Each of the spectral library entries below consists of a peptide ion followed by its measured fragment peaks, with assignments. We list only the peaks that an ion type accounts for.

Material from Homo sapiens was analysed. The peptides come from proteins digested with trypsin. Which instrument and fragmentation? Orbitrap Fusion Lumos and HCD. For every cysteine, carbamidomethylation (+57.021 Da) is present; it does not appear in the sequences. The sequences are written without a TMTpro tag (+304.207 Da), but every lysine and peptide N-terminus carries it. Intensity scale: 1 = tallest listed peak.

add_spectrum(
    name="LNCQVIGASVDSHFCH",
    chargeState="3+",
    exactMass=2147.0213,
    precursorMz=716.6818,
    Mz=[110.071, 156.076, 225.098, 289.096, 298.096, 305.214, 316.107, 418.298, 463.175, 487.193, 494.700, 532.197, 532.341, 600.234, 664.377, 687.266, 692.372, 792.435, 802.292, 820.430, 891.503, 901.361, 902.473, 919.498, 988.392, 1032.581, 1059.430, 1098.441, 1116.451, 1229.536, 1230.539],
    y=[0.13, 0.21, 0.05, 0.18, 0.06, 0.12, 0.16, 0.54, 0.18, 0.05, 0.06, 0.06, 0.93, 0.16, 0.07, 0.30, 0.36, 0.15, 0.21, 1.00, 0.13, 0.09, 0.06, 0.55, 0.19, 0.05, 0.10, 0.06, 0.49, 0.25, 0.25],
    label=["imm(H)", "y1", "int(SH)", "int(CQ)", "y2-H2O", "tag ion", "y2", "b1", "y3", "int(DSHF)", "y8^2", "int(SHFC)", "b2", "y4", "a3", "y5", "b3", "a4", "y6", "b4", "a5", "y7", "b5-NH3", "b5", "y8", "b6", "y9", "y10-H2O", "y10", "y11", "y11+i"]
)
P(correct): 0.99

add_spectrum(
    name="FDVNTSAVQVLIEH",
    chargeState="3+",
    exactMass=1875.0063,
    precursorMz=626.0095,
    Mz=[110.071, 156.077, 198.087, 200.139, 216.098, 228.134, 267.109, 285.119, 299.171, 327.202, 341.218, 360.705, 398.203, 398.239, 452.282, 511.287, 567.309, 610.355, 638.384, 666.377, 720.402, 721.390, 738.413, 780.420, 837.481, 863.456, 881.469, 908.519, 950.488, 968.497, 1021.525, 1039.535],
    y=[0.12, 0.47, 0.09, 0.06, 0.04, 0.16, 0.30, 0.23, 0.04, 0.08, 0.07, 0.05, 0.23, 0.06, 0.13, 0.17, 1.00, 0.14, 0.07, 0.59, 0.04, 0.05, 0.08, 0.32, 0.08, 0.04, 0.04, 0.06, 0.07, 0.04, 0.05, 0.07],
    label=["imm(H)", "y1", "int(NT-H2O)", "int(VQ-CO)", "int(NT)", "int(VQ)", "y2-H2O", "y2", "int(AVQ)", "int(VQV)", "int(QVL)", "y6-H2O^2", "y3", "int(AVQV)", "b1", "y4", "b2", "y5", "a3", "b3", "y6-H2O", "y6-NH3", "y6", "b4", "y7", "b5-H2O", "b5", "y8", "b6-H2O", "b6", "b7-H2O", "b7"]
)
P(correct): 0.99

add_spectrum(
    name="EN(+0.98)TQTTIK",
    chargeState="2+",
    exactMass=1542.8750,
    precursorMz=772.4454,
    Mz=[305.214, 406.262, 434.258, 451.320, 549.285, 564.405, 650.332, 665.453, 748.489, 760.382, 763.440, 766.500, 778.391, 851.444, 861.429, 877.534, 879.439, 894.559, 952.493, 962.476, 977.596, 980.486, 995.606, 1065.575, 1075.561, 1092.623, 1093.571, 1110.633],
    y=[0.10, 0.07, 0.34, 0.53, 1.00, 0.19, 0.12, 0.20, 0.02, 0.02, 0.18, 0.20, 0.13, 0.02, 0.04, 0.04, 0.11, 0.10, 0.03, 0.12, 0.04, 0.17, 0.83, 0.04, 0.09, 0.03, 0.20, 0.30],
    label=["tag ion", "a1", "b1", "y1", "b2", "y2", "b3", "y3", "y4-H2O", "b4-H2O", "p-H2O^2", "y4", "b4", "a5", "b5-H2O", "y5-NH3", "b5", "y5", "a6", "b6-H2O", "y6-H2O", "b6", "y6", "a7", "b7-H2O", "y7-H2O", "b7", "y7"]
)
P(correct): 0.99

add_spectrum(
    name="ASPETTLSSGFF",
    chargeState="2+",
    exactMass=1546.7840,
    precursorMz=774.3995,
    Mz=[120.081, 166.086, 167.081, 185.092, 199.107, 227.102, 292.129, 305.214, 313.154, 376.252, 379.161, 445.273, 463.284, 661.384, 689.379, 772.416, 790.427, 873.464, 891.475, 976.563, 986.547, 1004.559, 1091.590, 1217.635, 1235.643],
    y=[1.00, 0.13, 0.09, 0.09, 0.06, 0.23, 0.07, 0.13, 0.26, 0.31, 0.06, 0.08, 0.77, 0.08, 0.81, 0.31, 0.52, 0.88, 0.77, 0.08, 0.12, 0.25, 0.14, 0.11, 0.12],
    label=["imm(F)", "y1", "int(SP-H2O)", "int(SP)", "int(PE-CO)", "int(PE)", "int(SGF)", "tag ion", "y2", "b1", "int(SSGF)", "b2-H2O", "b2", "a4", "b4", "b5-H2O", "b5", "b6-H2O", "b6", "a7", "b7-H2O", "b7", "b8", "b10-H2O", "b10"]
)
P(correct): 0.99